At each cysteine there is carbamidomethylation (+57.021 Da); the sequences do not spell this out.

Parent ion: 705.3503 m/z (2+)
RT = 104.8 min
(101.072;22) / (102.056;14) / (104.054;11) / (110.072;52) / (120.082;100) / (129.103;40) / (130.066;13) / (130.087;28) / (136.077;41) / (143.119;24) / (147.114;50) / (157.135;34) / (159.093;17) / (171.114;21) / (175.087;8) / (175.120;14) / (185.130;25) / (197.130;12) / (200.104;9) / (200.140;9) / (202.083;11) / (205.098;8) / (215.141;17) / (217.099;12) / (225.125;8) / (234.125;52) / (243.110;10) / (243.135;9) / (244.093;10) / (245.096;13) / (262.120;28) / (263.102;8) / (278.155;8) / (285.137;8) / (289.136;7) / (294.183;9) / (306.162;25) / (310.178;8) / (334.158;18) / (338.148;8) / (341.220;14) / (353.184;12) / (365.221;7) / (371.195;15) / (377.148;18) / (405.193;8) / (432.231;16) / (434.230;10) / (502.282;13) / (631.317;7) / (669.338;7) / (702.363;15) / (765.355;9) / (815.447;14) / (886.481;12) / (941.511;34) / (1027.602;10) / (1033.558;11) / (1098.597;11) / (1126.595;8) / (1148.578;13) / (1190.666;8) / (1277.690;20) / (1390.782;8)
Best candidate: NFDFAIAEHFAK - confident
Molecular formula: C67H92N16O18 | Error: +6.0 ppm | Intensity explained: 45% | Bond coverage: 9 of 11 | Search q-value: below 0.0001 | Organism: Candida albicans | Measured neutral mass: 1408.686 Da
Interpreted peaks: y1 147.114, y3 365.221, y4 502.282, y5 631.317, y6 702.363, y7 815.447, y8 886.481, y9 1033.558, y10 1148.578, b2 262.120, b3 377.148, y1-18 129.103, y1-17 130.087, y2-18 200.140, b2-17 245.096, a2 234.125, int. AEH 338.148, imm. E 102.056, imm. H 110.072, imm. F 120.082

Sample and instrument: The sample analysed here came from Candida albicans. Protease used: trypsin. Measured on LTQ Orbitrap Elite (HCD).